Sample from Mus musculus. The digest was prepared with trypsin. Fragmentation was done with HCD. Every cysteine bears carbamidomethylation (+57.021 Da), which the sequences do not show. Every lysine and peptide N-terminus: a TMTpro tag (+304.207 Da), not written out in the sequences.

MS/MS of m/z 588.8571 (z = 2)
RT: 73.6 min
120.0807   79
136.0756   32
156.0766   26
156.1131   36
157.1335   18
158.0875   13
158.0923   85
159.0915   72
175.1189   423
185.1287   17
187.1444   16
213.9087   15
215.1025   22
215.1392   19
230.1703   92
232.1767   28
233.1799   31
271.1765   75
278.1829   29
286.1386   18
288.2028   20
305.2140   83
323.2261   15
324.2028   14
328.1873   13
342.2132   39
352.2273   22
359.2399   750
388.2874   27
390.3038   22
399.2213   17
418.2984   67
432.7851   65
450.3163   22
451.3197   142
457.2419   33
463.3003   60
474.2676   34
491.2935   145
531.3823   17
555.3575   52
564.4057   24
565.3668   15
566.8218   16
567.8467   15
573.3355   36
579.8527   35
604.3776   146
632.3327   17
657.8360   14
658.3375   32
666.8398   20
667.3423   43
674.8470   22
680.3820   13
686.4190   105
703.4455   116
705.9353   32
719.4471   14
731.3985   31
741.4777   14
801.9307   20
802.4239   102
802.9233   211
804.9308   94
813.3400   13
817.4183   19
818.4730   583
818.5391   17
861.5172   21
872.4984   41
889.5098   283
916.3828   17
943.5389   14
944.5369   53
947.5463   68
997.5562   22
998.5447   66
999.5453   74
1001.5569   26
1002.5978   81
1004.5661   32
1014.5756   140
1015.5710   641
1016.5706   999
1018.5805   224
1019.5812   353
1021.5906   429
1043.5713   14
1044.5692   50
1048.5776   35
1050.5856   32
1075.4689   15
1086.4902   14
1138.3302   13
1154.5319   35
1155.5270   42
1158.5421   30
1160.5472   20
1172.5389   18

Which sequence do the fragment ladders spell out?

Precursor m/z 588.8571 at 2+ works out to 1175.700 Da neutral mass.

Starting from water plus a proton (19.018), the y series reads from the C-terminus:
y1 175.1189: +156.1011 = R
y2 288.2028: +113.0839 = L/I
y3 359.2399: +71.0371 = A
y4 474.2676: +115.0277 = D
y5 573.3355: +99.0679 = V
y6 686.4190: +113.0835 = L/I
Delta mass, final y ion to intact peptide (MH+): 490.29 = W with the terminal +304.21

b ladder as read from the N-terminus, with a proton (1.007) as the base:
b1 491.2935: +490.2862 = W with the terminal +304.21
b2 604.3776: +113.0841 = L/I
b3 703.4455: +99.0679 = V
b4 818.4730: +115.0275 = D
b5 889.5098: +71.0368 = A
b6 1002.5978: +113.0880 = L/I
How far from the last b ion to MH+ minus water? 156.10 = R

WLVDALR is the matched peptide, and its calculated mass is 1175.699 Da. These steps cannot tell L from I.

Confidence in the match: 99%
Annotation:
- y1+, 175.1189
- y2+, 288.2028
- y3+, 359.2399
- y4+, 474.2676
- y5+, 573.3355
- y6+, 686.4190
- b1+, 491.2935
- b2+, 604.3776
- b3+, 703.4455
- b4+, 818.4730
- b5+, 889.5098
- b6+, 1002.5978
- y1-NH3+, 158.0923
- y2-NH3+, 271.1765
- y3-NH3+, 342.2132
- y4-NH3+, 457.2419
- a1+, 463.3003
- a5+, 861.5172
- p-H2O++, 579.8527
- VDA internal, 286.1386
- LVD internal, 328.1873
- LVDA internal, 399.2213
- imm. W, 159.0915
- cleaved tag, 305.2140